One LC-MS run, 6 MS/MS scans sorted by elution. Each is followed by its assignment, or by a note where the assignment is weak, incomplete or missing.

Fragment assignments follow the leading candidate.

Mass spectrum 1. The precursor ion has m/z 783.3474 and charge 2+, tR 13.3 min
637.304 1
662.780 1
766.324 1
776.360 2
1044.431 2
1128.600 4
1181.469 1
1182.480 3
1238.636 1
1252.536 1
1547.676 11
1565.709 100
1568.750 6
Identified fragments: y8 = 1044.431, y9 = 1181.469, y10 = 1252.536, b6 = 637.304
Peptide matches:
1. ELAAHDGYLSC(cam)C(cam)R(me) 20%
2. ELAAHD(me)GYLSC(cam)C(cam)R 15%

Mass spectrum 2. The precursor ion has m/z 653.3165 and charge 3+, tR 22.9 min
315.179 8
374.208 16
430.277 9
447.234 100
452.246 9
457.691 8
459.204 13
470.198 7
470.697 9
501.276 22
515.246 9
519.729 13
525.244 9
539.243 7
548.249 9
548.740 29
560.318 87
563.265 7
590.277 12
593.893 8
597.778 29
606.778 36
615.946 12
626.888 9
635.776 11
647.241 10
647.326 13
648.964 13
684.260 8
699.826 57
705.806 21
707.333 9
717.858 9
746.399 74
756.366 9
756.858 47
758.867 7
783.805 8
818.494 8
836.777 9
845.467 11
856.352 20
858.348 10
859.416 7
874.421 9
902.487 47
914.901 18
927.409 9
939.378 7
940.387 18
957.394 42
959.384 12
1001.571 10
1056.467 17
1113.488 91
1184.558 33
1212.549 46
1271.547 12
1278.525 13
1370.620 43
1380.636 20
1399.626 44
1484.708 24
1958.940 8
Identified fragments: y5 = 447.234, y6 = 560.318, y7 = 746.399, y8 = 845.467, y9 = 902.487, y10 = 1001.571, y10^2+ = 501.276, b7 = 684.260, b9 = 856.352, b10 = 957.394, b11 = 1056.467, b12 = 1113.488, b13 = 1212.549, b13^2+ = 606.778, b14^2+ = 699.826, b15^2+ = 756.366, b10-H2O = 939.378, b10-H2O^2+ = 470.198, b11-H2O^2+ = 519.729, b12-H2O^2+ = 548.249, b13-H2O^2+ = 597.778, b14-H2O = 1380.636, a13 = 1184.558, prec-H2O^3+ = 647.326
Peptide matches:
1. SEGSHGETATVGVWIGAGSR 90%
Modified residues: none
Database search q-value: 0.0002
Specificity: one end was not made by the enzyme

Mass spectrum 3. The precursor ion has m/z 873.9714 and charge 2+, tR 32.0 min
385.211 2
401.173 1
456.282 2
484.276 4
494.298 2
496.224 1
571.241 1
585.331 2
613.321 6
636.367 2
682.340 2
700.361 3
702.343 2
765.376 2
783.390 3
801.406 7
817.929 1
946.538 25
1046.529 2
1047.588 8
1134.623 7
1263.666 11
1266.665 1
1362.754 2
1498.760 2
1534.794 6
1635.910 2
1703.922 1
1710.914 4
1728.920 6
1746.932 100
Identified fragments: y4 = 494.298, y6 = 636.367, y9 = 946.538, y10 = 1047.588, y11 = 1134.623, y12 = 1263.666, y13 = 1362.754, y15 = 1534.794, b4 = 385.211, b5 = 484.276, b6 = 613.321, b7 = 700.361, b8 = 801.406, b7-H2O = 682.340, b8-H2O = 783.390, a5 = 456.282, a6 = 585.331, prec = 1746.932
Peptide matches:
1. LVGN(deam)VESTPNVAAYLAK 95%
Modified residues: deamidation on N4
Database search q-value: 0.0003

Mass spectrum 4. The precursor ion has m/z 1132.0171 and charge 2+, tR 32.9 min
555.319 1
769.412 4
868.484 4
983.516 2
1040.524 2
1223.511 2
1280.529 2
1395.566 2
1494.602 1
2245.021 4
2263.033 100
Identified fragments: y10 = 1223.511, y11 = 1280.529, y12 = 1395.566, y13 = 1494.602, b6 = 555.319, b8 = 769.412, b9 = 868.484, b10 = 983.516, b11 = 1040.524, prec = 2263.033
Peptide matches:
1. AIAADIDVVDGPNDEGEMFER 90%
Modified residues: none
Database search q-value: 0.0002

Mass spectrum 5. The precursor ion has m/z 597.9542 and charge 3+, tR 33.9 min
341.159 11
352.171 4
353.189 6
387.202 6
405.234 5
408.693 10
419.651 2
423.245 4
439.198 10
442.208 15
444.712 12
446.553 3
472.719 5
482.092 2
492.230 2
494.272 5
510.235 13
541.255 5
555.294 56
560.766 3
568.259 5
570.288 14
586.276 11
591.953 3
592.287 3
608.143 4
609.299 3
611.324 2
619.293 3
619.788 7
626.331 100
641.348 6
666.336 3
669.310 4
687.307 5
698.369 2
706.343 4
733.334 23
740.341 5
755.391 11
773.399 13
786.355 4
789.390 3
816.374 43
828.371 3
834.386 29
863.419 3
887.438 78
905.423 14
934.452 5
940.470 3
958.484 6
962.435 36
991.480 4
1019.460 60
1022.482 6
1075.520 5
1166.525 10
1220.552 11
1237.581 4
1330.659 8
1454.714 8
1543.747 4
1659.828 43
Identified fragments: y3 = 341.159, y4 = 442.208, y5 = 555.294, y6 = 626.331, y7 = 773.399, y7^2+ = 387.202, y9 = 887.438, y10 = 958.484, y15^2+ = 789.390, b3 = 352.171, b4 = 439.198, b5 = 586.276, b6 = 733.334, b7 = 834.386, b8 = 905.423, b9 = 962.435, b10 = 1019.460, b10^2+ = 510.235, b11 = 1166.525, b12 = 1237.581, b12^2+ = 619.293, b16 = 1659.828, y6-NH3 = 609.299, y7-H2O = 755.391, y10-H2O = 940.470, b5-H2O = 568.259, b7-H2O = 816.374, b7-H2O^2+ = 408.693, b9-H2O^2+ = 472.719, a9 = 934.452, prec-H2O^3+ = 591.953, prec-NH3^3+ = 592.287
Peptide matches:
1. DVHSFFTAGGFALTHAN 99%
Modified residues: none
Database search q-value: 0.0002
Specificity: one end was not made by the enzyme

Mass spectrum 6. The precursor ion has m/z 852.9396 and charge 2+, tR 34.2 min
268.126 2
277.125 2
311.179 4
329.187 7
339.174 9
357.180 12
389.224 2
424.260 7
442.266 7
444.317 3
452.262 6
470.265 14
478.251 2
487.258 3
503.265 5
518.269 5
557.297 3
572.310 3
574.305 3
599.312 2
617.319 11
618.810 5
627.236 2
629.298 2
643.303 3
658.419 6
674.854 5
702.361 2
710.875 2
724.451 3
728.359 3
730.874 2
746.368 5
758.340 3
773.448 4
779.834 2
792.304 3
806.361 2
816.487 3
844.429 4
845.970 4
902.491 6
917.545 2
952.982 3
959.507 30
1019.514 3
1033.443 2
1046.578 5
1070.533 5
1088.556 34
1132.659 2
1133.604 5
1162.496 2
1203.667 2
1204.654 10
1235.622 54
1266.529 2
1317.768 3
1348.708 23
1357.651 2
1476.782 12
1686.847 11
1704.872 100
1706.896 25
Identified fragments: y4 = 444.317, y6 = 658.419, y7 = 773.448, y8 = 902.491, y9 = 959.507, y10 = 1088.556, y11 = 1235.622, y12 = 1348.708, y12^2+ = 674.854, y14 = 1476.782, b4 = 357.180, b5 = 470.265, b7 = 746.368, b11 = 1162.496, y10-H2O = 1070.533, b3-H2O = 268.126, b4-H2O = 339.174, b6-H2O = 599.312, b7-H2O = 728.359, a5 = 442.266, prec-NH3^2+ = 844.429, prec = 1704.872, GAIF internal = 389.224
Peptide matches:
1. EVGAIFEGEDDVLIAK 99%
Modified residues: none
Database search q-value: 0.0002
Specificity: one end was not made by the enzyme

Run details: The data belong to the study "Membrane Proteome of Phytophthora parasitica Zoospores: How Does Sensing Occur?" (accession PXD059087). The sample was obtained from Phytophthora nicotianae. The study asks which membrane proteins of Phytophthora parasitica zoospores could mediate environmental sensing, and whether they are polarized between flagella and cell body. Flagella and cell bodies were separated by vortexing, enriched for membrane proteins, gel-fractionated into bands and analysed by label-free LC-MS/MS in four biological replicates per fraction. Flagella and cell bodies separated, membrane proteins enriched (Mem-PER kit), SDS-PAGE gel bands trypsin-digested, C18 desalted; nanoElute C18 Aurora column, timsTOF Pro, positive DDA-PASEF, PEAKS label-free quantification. Conditions of this sample: material: zoospore flagella membrane fraction; time: zoospore stage; medium: V8 liquid medium, then 2% water agar for 7 days, zoospores released in water; extract: membrane-enriched (Mem-PER), SDS-PAGE gel band in-gel tryptic digest. The protein sample was treated with trypsin for digestion. Analysis was carried out on timsTOF Pro.